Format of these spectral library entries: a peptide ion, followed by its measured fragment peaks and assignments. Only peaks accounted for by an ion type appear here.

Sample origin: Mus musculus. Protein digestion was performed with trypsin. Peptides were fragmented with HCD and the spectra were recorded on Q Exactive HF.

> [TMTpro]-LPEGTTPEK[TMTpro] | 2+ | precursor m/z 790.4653
199.108	35	internal-TP
227.103	61	internal-PE
284.124	57	internal-PEG
305.215	732	whole tag
328.150	26	internal-TPE
390.304	714	a1
418.299	999	b1
451.320	509	y1
562.353	32	y2-H2O
580.363	52	y2
644.395	45	b3
677.416	778	y3
701.417	26	b4
778.463	131	y4
802.464	55	b5
879.508	26	y5
885.499	33	b6-H2O
903.511	44	b6
936.533	98	y6
1144.618	51	y8-H2O
1162.629	231	y8
Certainty: almost certain

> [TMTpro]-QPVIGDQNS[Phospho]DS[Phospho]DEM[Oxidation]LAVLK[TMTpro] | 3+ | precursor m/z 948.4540
169.134	37	internal-PV-CO
197.129	41	internal-PV
233.132	34	internal-M[Oxidation]L-CO
259.075	20	internal-EM[Oxidation]-H2O
261.127	38	internal-M[Oxidation]L
277.086	23	internal-EM[Oxidation]
305.215	190	whole tag
332.164	25	internal-M[Oxidation]LA
405.278	142	a1
433.273	999	b1
434.293	25	y1-NH3
451.320	806	y1
530.326	58	b2
564.405	745	y2
601.400	107	a3
629.395	404	b3
663.473	282	y3
714.484	49	a4
734.511	238	y4
742.479	344	b4
799.499	56	b5
847.595	54	y5
914.528	94	b6
1042.585	80	b7
1156.631	64	b8
Certainty: almost certain